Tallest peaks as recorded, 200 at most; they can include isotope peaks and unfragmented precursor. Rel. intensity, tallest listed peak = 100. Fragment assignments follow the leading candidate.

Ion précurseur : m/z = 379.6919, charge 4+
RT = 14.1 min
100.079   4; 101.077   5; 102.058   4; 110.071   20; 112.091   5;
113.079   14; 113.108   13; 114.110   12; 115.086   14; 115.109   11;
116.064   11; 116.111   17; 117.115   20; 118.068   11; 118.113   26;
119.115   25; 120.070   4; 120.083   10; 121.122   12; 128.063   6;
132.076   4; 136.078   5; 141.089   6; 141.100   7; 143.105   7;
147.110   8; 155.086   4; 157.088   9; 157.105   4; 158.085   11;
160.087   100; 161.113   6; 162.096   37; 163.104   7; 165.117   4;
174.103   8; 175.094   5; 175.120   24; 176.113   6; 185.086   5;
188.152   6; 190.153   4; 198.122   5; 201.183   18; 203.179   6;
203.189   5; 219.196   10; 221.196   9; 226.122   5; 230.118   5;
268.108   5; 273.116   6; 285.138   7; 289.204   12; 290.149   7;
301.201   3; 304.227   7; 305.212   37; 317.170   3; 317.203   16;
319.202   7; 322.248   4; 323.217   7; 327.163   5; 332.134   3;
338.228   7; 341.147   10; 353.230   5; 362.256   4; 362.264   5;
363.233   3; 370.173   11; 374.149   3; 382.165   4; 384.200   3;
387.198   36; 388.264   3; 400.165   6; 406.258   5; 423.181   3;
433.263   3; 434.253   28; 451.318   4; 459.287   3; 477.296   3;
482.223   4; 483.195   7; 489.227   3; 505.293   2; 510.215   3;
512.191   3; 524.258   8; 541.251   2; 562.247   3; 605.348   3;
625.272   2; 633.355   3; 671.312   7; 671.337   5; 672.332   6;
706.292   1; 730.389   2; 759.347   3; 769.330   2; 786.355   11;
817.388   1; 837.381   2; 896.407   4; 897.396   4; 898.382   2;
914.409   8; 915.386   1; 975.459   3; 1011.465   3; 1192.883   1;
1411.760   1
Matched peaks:
110.071: H immonium
113.108: reporter
114.110: reporter
115.109: reporter
116.111: reporter
117.115: reporter
118.113: reporter
119.115: reporter
121.122: reporter
175.120: y1
273.116: y2-NH3
290.149: y2
305.212: cleaved tag
327.163: y5-H2O^2
341.147: PQD internal
370.173: y3-NH3
387.198: y3
406.258: a1
434.253: b1
477.296: a2
505.293: b2
524.258: y4
625.272: PQDFH internal
671.312: b9^2
671.337: y5
730.389: b4
769.330: y6-NH3
786.355: y6
896.407: y7-H2O
897.396: y7-NH3
914.409: y7
975.459: b6-NH3
1011.465: y8
Candidate sequences: {"[+304.2054]-EAPQDFHPDR": "99%"}
Modified residues: an iTRAQ 8-plex tag on the N-terminus
Calculated mass: 1514.7421 Da
Mass error: -2.3 ppm
Share of listed intensity explained: 40%
Organism: Mus musculus

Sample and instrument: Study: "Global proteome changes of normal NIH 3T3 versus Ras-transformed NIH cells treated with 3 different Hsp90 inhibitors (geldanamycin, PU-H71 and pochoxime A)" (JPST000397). Sample origin: Mus musculus. Experimental condition: material: cultured fibroblast cells; time: 24 h treatment; medium: DMEM with 10% fetal bovine serum; mixed in run: normal NIH-3T3 and Ras-transformed NIH-3T3 cells treated with vehicle (DMSO), geldanamycin, PU-H71 or pochoxime A. The enzyme used for digestion was trypsin. These spectra were measured on TripleTOF 5600.